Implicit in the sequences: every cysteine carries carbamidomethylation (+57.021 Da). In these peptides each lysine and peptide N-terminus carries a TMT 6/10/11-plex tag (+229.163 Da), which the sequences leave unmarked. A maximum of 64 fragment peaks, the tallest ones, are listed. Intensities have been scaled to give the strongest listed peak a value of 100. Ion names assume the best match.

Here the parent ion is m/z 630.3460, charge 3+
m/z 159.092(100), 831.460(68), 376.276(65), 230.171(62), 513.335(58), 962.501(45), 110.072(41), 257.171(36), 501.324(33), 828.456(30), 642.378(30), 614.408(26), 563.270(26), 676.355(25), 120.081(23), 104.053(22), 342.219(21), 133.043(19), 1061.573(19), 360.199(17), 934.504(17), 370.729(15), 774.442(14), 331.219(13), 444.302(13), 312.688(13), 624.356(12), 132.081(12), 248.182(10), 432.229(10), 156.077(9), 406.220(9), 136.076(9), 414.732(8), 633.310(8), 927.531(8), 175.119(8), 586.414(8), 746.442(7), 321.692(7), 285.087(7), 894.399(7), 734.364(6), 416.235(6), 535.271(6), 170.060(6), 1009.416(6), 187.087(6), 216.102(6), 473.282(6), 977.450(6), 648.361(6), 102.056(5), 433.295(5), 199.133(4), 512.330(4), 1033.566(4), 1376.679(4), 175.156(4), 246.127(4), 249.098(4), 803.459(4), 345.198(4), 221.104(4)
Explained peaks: {"376.276": "y1 +K", "513.335": "y2 +H", "257.171": "y2++", "642.378": "y3 +E", "321.692": "y3++", "828.456": "y4 +W", "414.732": "y4++", "927.531": "y5 +V", "331.219": "b1 +T", "444.302": "b2 +L", "501.324": "b3 +G", "614.408": "b4 +L", "774.442": "b5 +C", "831.460": "b6 +G", "962.501": "b7 +M", "1061.573": "b8 +V", "312.688": "y3-H2O++", "406.220": "y4-NH3++", "586.414": "a4", "746.442": "a5", "934.504": "a7", "102.056": "imm(E)", "104.053": "imm(M)", "110.072": "imm(H)", "133.043": "imm(C(cam))", "159.092": "imm(W)", "230.171": "whole tag"}
Best match: TLGLCGMVWEHK (prob. 0.99)
Mods: only the fixed ones | Precursor mass error: +3.0 ppm | Explained intensity: 71% | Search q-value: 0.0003 | From protein: Complement factor B (CFB, A0ABI7YSR0)

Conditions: Biological source: Felis catus. Sample details: material: serum. Peptides were generated by digestion with trypsin. Spectra from Q Exactive.